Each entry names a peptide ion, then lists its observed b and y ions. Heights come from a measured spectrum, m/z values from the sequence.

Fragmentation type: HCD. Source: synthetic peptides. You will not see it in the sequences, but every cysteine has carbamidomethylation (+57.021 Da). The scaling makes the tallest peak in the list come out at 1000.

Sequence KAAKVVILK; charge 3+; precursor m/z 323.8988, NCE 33
147.113 -- 1000 y1
260.197 -- 960 y2
373.281 -- 360 y3
200.139 -- 336 b2
271.176 -- 233 b3
472.349 -- 196 y4
399.271 -- 190 b4
571.418 -- 127 y5
299.208 -- 70 b6++
498.340 -- 67 b5
597.408 -- 35 b6
699.513 -- 33 y6
385.779 -- 32 y7++
350.260 -- 30 y6++
421.297 -- 26 y8++
710.492 -- 18 b7
249.674 -- 17 b5++
187.144 -- 14 y3++

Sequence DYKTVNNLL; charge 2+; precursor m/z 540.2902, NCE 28
835.394 -- 1000 b7
132.102 -- 323 y1
418.201 -- 314 b7++
721.352 -- 276 b6
948.479 -- 156 b8
245.186 -- 136 y2
279.098 -- 126 b2
607.309 -- 93 b5
508.240 -- 78 b4
474.743 -- 59 b8++
361.179 -- 56 b6++
407.193 -- 27 b3

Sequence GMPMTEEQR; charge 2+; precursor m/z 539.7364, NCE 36
662.310 -- 1000 y5
793.351 -- 746 y6
890.404 -- 584 y7
175.119 -- 478 y1
561.263 -- 245 y4
303.178 -- 172 y2
445.705 -- 169 y7++
432.220 -- 136 y3
189.069 -- 33 b2

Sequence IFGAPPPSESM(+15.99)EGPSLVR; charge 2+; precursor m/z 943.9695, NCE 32
749.864 -- 1000 y14++
701.338 -- 578 y13++
318.181 -- 243 b3
1498.721 -- 194 y14
1304.615 -- 167 y12
1401.668 -- 152 y13
652.811 -- 131 y12++
628.378 -- 65 y6
261.160 -- 62 b2
991.488 -- 34 y9
1207.562 -- 33 y11
389.218 -- 31 b4
175.119 -- 25 y1
1626.779 -- 20 y16
571.356 -- 20 y5
757.420 -- 16 y7
904.456 -- 11 y8
583.324 -- 11 b6
486.271 -- 11 b5
887.427 -- 9 y17++
387.271 -- 9 y3

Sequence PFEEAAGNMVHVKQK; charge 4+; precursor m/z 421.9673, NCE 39
147.113 -- 1000 y1
245.128 -- 633 b2
374.171 -- 614 b3
503.214 -- 451 b4
639.394 -- 305 y5
403.266 -- 248 y3
275.171 -- 218 y2
502.335 -- 180 y4
574.251 -- 168 b5
738.462 -- 150 y6
520.787 -- 138 y9++
369.735 -- 85 y6++
492.276 -- 84 y8++
320.200 -- 78 y5++
869.503 -- 72 y7
556.306 -- 61 y10++